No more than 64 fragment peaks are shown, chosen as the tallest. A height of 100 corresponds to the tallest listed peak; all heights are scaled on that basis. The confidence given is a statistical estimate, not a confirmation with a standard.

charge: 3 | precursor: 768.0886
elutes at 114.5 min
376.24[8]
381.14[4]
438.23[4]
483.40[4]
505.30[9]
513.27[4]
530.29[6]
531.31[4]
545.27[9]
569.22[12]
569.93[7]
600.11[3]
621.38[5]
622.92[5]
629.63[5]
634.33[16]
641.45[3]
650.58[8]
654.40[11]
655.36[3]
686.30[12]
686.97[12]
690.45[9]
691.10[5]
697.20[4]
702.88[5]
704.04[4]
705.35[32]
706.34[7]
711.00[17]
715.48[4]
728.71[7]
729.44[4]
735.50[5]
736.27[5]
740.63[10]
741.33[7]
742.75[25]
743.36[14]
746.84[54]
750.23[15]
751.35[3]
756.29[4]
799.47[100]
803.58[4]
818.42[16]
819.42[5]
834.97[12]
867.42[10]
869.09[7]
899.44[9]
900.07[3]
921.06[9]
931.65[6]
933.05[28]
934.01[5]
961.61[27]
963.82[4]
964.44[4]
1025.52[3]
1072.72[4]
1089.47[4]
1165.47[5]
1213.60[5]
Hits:
- [TMT6plex]-RAAGEVM[Oxidation]EPANLLAEEK[TMT6plex], very strong
Formula: C93[13C]8H170N24[15N]2O32S; Monoisotopic mass: 2301.2404 Da; Backbone bonds with an ion: 7 of 16; Protein: V-type proton ATPase subunit D (Atp6v1d, P57746); Neutral mass: 2301.244 Da; Order taken from the database: R1-E8, P9-N11
Ion assignments:
- y1, 376.24
- y2, 505.30
- b8++, 545.27
- y3, 634.33
- b11++, 686.30
- y4, 705.35
- y4 isotope, 706.34
- b12++, 742.75
- b13++, 799.47
- y5, 818.42
- y5 isotope, 819.42
- b14++, 834.97
- b15++, 899.44
- y6, 931.65
- b8, 1089.47
- y9, 1213.60

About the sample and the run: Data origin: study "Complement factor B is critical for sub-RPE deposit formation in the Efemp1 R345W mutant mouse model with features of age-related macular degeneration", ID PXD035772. Taxonomy: Mus musculus. The protease used was trypsin. MS/MS on Orbitrap Fusion Lumos, fragmentation by CID. MS2 resolution: low (0.5 m/z tolerance).